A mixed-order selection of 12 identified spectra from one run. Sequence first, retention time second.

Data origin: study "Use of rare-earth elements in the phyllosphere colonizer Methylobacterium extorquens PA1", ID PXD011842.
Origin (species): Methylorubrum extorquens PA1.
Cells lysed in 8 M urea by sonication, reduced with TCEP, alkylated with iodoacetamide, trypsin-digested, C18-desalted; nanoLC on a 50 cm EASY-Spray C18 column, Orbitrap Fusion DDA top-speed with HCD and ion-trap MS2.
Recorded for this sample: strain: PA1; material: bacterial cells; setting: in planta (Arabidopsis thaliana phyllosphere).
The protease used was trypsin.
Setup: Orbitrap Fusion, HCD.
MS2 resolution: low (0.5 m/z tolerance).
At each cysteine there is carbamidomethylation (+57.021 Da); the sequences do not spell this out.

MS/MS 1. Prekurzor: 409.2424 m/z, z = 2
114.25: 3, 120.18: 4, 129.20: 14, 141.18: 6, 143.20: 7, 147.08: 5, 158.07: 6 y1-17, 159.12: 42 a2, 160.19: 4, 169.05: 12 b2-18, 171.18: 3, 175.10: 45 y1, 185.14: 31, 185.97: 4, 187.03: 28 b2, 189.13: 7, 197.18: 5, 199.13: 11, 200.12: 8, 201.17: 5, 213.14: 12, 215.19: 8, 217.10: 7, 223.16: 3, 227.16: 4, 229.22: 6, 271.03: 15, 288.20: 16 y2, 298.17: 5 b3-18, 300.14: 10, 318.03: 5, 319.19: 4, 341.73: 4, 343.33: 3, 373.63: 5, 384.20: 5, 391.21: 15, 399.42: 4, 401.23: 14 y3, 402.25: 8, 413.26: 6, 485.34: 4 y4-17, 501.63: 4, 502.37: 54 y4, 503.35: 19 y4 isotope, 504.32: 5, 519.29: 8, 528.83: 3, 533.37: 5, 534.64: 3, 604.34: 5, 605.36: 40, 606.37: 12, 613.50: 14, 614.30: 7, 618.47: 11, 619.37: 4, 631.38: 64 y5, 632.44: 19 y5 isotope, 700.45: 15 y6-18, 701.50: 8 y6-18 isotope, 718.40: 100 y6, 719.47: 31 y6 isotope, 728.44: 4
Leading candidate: VSETLLR
Posterior probability: 0.99
Alternative assignments: -
RT (min): 31.2

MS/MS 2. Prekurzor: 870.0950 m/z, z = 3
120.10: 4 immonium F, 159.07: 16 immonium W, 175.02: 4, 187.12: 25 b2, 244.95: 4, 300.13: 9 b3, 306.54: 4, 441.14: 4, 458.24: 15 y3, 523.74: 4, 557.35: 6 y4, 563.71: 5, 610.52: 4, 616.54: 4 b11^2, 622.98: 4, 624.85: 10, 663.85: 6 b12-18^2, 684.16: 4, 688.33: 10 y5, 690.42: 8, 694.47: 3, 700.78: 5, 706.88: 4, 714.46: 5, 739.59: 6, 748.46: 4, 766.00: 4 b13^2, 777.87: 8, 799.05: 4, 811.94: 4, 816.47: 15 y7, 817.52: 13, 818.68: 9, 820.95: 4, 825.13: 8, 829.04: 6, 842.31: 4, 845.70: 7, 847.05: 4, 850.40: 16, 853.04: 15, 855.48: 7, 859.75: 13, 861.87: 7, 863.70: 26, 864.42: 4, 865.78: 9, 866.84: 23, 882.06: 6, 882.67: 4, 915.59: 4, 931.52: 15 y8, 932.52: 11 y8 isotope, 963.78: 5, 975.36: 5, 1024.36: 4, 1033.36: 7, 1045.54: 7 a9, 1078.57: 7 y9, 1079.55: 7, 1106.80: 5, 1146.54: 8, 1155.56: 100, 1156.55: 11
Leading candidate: SVIPFDEREGTIWFDGAMVPWR
Posterior probability: 0.99
Alternative assignments: -
RT (min): 100.7

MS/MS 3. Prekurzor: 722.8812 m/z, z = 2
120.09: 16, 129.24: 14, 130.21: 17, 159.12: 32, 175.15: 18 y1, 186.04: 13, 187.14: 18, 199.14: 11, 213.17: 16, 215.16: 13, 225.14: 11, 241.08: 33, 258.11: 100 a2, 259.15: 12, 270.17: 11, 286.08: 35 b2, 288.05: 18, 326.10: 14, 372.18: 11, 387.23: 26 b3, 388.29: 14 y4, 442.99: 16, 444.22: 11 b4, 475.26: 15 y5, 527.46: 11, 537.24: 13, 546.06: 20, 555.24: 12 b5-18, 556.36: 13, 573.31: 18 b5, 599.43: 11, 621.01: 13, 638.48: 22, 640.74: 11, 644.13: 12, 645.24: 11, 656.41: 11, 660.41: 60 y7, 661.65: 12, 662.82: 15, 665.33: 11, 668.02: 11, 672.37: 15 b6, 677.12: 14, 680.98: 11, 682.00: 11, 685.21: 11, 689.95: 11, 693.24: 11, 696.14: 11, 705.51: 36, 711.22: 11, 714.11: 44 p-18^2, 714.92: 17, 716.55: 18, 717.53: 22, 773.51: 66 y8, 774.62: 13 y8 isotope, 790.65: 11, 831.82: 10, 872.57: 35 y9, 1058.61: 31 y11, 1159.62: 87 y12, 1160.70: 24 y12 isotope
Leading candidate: WVTGEVINASGGVR
Posterior probability: 0.99
Alternative assignments: -
RT (min): 54.3

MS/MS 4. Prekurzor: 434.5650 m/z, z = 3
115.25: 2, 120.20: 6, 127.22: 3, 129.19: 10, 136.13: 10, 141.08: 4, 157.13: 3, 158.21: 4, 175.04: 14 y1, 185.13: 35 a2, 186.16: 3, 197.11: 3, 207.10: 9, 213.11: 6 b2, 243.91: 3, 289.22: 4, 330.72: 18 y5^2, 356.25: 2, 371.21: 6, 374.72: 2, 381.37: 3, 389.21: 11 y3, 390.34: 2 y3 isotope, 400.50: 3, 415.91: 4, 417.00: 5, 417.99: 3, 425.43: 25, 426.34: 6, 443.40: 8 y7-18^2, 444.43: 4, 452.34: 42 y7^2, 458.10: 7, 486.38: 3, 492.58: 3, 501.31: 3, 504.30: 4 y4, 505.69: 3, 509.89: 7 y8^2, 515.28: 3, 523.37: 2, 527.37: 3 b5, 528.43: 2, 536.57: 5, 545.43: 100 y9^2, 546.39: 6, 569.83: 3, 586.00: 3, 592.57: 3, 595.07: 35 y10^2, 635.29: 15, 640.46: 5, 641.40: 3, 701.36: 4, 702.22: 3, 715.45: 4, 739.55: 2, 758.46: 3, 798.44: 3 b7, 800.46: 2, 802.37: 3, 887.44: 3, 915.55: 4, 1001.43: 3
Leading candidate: LVADQDRDTIR
Posterior probability: 0.99
Alternative assignments: -
RT (min): 21.1

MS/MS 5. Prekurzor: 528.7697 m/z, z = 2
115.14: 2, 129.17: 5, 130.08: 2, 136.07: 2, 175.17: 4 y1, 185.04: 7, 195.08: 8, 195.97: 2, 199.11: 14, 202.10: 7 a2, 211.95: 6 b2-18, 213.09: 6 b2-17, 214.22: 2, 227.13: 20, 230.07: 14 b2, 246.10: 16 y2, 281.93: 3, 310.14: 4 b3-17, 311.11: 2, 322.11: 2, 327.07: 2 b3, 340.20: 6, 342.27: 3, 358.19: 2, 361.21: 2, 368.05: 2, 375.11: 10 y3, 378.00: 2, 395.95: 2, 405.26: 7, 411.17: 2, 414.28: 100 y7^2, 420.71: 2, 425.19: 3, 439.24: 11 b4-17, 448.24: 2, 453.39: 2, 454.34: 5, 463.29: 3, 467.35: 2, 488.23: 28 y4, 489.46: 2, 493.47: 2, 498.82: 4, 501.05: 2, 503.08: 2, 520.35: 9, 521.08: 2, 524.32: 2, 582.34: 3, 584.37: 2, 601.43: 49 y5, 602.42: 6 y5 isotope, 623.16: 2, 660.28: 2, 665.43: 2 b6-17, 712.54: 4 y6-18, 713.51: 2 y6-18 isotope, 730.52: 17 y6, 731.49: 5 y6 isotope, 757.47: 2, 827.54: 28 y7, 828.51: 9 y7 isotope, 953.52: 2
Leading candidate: DNPELIEAR
Posterior probability: 0.99
Alternative assignments: -
RT (min): 39.2

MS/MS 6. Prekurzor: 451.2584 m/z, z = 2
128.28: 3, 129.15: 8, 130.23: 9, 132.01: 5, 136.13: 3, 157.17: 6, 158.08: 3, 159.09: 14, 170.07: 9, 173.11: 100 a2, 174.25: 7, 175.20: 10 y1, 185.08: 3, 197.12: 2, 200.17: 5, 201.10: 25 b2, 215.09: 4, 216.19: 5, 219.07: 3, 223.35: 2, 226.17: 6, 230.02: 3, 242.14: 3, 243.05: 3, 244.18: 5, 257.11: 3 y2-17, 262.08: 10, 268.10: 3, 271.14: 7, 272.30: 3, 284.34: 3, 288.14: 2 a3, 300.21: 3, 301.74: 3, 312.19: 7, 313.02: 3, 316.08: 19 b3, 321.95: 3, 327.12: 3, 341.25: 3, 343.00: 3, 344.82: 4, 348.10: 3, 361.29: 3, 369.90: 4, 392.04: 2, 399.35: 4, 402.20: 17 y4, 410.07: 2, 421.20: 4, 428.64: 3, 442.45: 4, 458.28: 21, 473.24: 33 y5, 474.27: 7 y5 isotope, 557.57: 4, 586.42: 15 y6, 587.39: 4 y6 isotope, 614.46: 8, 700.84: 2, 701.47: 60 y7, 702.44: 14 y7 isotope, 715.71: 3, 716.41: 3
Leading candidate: TVDIAGAVR
Posterior probability: 0.99
Alternative assignments: -
RT (min): 36.5

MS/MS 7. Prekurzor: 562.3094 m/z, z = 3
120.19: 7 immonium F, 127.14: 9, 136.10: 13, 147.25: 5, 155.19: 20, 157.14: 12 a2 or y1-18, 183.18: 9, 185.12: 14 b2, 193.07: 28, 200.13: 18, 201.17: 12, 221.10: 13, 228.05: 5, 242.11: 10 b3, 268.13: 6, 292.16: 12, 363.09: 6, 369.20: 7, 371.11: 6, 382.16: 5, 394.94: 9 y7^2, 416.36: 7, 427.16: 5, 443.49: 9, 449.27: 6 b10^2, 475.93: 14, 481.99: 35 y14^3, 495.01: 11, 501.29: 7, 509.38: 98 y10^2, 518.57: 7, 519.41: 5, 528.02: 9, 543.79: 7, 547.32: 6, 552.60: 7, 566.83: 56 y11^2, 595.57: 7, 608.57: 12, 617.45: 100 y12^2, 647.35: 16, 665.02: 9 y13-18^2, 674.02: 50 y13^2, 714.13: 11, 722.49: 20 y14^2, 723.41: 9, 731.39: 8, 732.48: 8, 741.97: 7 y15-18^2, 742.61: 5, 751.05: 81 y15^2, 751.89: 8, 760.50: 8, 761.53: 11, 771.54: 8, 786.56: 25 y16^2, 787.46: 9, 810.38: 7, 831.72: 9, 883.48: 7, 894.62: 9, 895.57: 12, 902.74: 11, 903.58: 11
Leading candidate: LAGPLTDGTAPAAAFRR
Posterior probability: 0.99
Alternative assignments: -
RT (min): 51.3

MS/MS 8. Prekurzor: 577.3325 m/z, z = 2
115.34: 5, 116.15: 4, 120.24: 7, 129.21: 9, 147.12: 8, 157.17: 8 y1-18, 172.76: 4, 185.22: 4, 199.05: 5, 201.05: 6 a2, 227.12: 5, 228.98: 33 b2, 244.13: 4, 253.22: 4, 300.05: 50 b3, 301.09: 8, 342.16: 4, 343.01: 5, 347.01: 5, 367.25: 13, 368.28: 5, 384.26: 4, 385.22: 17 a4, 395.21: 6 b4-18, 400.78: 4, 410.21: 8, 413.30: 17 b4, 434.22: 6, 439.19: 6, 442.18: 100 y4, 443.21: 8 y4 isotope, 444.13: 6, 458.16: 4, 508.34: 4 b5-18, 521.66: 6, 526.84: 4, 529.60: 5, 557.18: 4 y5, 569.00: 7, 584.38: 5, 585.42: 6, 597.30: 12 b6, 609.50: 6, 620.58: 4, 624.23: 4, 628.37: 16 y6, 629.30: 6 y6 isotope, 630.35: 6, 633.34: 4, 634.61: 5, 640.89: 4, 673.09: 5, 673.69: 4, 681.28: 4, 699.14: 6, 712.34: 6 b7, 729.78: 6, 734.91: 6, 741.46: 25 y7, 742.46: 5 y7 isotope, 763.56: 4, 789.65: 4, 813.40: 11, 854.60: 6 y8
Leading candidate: LDALLADPGIR
Posterior probability: 0.99
Alternative assignments: -
RT (min): 63.5

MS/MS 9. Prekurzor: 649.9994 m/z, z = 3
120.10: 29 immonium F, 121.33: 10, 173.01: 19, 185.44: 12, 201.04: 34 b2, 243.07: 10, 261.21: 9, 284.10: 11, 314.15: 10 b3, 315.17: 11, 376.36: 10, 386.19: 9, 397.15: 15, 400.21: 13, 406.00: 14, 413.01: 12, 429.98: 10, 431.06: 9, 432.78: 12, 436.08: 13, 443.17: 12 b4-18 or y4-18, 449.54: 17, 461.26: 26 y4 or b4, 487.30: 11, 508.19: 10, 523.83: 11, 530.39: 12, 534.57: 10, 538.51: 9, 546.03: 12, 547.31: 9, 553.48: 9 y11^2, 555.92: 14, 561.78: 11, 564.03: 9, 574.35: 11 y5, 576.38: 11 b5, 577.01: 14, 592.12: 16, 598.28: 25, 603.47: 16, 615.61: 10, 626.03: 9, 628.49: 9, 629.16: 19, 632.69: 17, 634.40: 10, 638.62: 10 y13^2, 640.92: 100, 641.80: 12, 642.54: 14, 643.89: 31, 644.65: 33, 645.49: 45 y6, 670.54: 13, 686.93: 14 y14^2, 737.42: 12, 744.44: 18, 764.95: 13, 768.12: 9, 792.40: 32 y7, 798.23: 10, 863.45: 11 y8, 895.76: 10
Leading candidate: AELFDPAVGNAAFALEQGK
Posterior probability: 0.99
Alternative assignments: -
RT (min): 84.9

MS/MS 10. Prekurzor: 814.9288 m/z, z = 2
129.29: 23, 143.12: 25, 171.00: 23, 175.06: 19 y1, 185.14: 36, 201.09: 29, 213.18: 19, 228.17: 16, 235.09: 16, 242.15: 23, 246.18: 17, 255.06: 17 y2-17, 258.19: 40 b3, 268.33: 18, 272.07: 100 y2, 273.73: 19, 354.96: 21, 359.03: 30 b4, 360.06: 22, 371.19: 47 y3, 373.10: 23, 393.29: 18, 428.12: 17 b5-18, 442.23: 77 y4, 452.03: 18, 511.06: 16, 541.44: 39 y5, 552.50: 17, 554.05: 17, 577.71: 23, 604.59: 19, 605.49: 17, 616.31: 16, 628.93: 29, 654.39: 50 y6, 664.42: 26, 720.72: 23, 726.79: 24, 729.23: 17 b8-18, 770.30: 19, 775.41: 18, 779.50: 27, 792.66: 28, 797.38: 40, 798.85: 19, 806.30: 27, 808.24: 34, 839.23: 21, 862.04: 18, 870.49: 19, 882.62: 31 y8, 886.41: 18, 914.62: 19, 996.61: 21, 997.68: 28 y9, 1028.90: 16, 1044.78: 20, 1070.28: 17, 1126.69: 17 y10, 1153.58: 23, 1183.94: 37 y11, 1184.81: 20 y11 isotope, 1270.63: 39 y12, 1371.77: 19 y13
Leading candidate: SAVTSGEDDLLVAVPR
Posterior probability: 0.99
Alternative assignments: -
RT (min): 68.5

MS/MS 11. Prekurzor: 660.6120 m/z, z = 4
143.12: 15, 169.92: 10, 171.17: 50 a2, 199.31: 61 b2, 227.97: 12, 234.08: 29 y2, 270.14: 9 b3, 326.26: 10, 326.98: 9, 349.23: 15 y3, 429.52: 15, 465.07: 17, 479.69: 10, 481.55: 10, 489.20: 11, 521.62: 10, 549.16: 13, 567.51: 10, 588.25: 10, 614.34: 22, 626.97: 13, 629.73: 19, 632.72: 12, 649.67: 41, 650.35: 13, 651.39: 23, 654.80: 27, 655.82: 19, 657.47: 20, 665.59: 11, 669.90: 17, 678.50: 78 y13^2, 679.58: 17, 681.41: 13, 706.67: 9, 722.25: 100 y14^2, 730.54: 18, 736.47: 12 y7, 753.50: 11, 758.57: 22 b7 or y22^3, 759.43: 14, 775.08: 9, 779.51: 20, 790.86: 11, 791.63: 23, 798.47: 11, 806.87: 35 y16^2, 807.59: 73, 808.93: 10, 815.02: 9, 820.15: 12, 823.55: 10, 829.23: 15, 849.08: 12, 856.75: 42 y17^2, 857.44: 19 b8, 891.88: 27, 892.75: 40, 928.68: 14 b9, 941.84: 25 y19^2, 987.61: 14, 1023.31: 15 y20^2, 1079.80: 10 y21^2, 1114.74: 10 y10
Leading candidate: VVAPDLYVAVGISGAIQHLAGMKDSK
Posterior probability: 0.99
Alternative assignments: -
RT (min): 93.8

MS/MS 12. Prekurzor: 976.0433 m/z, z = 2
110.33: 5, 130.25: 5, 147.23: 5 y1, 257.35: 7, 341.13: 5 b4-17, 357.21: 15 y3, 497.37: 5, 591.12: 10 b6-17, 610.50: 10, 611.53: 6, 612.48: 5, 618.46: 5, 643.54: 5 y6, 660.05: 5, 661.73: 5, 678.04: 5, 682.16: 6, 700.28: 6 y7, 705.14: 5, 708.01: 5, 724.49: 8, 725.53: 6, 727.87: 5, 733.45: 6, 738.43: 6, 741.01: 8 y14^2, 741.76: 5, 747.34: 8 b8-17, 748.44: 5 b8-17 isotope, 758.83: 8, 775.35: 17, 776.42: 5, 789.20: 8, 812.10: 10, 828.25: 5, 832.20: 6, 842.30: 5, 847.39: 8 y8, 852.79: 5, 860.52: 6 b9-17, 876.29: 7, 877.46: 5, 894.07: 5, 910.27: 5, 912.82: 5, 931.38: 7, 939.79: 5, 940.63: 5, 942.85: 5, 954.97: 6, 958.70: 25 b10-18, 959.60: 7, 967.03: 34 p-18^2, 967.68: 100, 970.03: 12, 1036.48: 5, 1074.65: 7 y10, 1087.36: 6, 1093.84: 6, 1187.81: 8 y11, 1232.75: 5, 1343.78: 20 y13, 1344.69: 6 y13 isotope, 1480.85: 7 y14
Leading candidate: QAGTLHGVIVQFGGQTPLK
Posterior probability: 0.99
Alternative assignments: -
RT (min): 61.2